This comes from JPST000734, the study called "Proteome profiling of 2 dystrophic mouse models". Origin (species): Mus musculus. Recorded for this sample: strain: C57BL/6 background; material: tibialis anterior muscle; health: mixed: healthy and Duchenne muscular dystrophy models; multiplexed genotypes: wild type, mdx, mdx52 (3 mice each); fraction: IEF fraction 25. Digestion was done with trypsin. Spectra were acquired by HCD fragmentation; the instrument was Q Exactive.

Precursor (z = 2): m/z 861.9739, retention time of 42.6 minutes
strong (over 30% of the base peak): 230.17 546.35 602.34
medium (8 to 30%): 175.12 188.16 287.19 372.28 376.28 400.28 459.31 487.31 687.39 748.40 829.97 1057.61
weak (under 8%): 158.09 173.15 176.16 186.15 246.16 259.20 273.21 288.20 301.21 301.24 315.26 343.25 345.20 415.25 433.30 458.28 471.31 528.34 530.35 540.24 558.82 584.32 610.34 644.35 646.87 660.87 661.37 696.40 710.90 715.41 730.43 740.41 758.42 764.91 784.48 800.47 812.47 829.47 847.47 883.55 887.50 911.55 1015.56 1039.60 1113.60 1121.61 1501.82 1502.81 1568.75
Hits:
- (+229.16)-GISDPLVSDSM(+15.99)K(+229.16) (prob. 99%)
Modified residues: a TMT 6/10/11-plex tag on the N-terminus, oxidation on M11 and a TMT 6/10/11-plex tag on K12 | Error: +3.3 ppm | Cleavages seen: 8 of 11 | Protein match: Titin (Ttn, A2ASS6) | Taxon: Mus musculus | Neutral mass: 1721.933 Da
Ion assignments: 230.17 is intact tag, 259.20 is a1, 287.19 is b1, 372.28 is a2, 376.28 is y1, 400.28 is b2, 459.31 is a3, 487.31 is b3, 546.35 is y3-CH4SO, 584.32 is b4-H2O, 602.34 is b4, 610.34 is y3, 661.37 is y4-CH4SO, 748.40 is y5-CH4SO, 784.48 is a6, 812.47 is b6, 829.97 is p-CH4SO++, 847.47 is y6-CH4SO, 883.55 is a7, 911.55 is b7, 1057.61 is y8-CH4SO, 1113.60 is b9, 1121.61 is y8